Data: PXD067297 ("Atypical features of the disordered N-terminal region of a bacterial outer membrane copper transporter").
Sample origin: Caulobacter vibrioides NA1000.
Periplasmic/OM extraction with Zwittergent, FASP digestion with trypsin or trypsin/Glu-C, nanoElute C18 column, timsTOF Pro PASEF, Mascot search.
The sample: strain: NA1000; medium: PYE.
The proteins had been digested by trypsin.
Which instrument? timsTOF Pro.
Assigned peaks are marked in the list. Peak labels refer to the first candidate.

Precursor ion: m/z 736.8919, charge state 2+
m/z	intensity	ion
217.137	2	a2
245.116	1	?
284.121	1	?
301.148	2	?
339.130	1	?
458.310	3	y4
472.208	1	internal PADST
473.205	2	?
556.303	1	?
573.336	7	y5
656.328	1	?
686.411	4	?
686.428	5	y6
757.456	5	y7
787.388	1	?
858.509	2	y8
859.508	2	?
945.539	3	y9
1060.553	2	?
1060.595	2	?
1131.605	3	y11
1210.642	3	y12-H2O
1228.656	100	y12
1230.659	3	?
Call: MIPADSTALDLAVR
Probability correct: 99%
Calculated monoisotopic mass: 1471.7705 Da
Precursor error: -0.8 ppm
Explained intensity: 85%
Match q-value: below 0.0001
Protein's organism: Caulobacter vibrioides
Neutral mass: 1471.769 Da